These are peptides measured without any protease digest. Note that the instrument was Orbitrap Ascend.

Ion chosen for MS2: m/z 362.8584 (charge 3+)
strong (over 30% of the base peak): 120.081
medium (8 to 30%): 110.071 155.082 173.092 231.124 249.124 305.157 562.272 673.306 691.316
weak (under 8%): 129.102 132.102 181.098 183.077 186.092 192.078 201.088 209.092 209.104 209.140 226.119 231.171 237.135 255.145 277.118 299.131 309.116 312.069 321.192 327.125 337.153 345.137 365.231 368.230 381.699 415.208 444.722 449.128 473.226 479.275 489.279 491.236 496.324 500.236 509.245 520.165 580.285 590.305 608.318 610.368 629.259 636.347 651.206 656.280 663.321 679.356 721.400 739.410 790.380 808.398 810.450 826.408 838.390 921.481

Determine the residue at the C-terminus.
Leucine or isoleucine, symbol L/I.

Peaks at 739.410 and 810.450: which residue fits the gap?
Observed difference: 71.040. Matching residue: alanine (A). Residue mass: 71.037.

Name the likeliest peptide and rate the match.
FEAENKHVI, 99%

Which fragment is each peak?
120.08 imm(F), 249.12 a2, 110.07 imm(H), 173.09 internal EA-CO, 610.37 y5, 921.48 y8-H2O, 277.12 b2, 368.23 y3, 231.17 y2, 721.40 y6-H2O, 132.10 y1, 838.39 b7-H2O, 237.14 internal HV, 209.14 internal HV-CO, 810.45 y7, 183.08 internal EA-H2O, 739.41 y6, 479.28 internal NKHV, 201.09 internal EA, 496.32 y4, 365.23 internal KHV, 509.25 internal ENKH

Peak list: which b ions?
b2.